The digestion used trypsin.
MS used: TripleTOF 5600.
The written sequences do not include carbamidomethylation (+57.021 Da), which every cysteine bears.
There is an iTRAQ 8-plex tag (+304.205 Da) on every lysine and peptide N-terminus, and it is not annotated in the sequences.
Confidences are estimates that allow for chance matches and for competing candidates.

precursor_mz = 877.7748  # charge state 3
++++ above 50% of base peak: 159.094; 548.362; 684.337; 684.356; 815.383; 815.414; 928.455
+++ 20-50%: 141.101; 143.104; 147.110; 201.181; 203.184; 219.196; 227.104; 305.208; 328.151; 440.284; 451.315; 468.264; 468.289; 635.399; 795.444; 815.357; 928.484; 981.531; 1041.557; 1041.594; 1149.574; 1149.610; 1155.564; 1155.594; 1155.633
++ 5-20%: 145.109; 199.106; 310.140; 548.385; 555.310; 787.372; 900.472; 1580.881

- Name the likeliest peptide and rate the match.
  YSEMIINPETPAWCSPK
Match confidence: very strong

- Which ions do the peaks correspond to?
  451.315: y(1), 548.362: y(2), 635.399: y(3), 795.444: y(4), 981.531: y(5), 1149.610: y(7), 555.310: b(2), 684.356: b(3), 815.383: b(4), 928.484: b(5), 1041.557: b(6), 1155.594: b(7), 787.372: y(11)-NH3++, 900.472: y(13)-NH3++, 440.284: a(1), 199.106: int(TP), 227.104: int(PE), 310.140: int(PET-H2O), 328.151: int(PET), 159.094: W immonium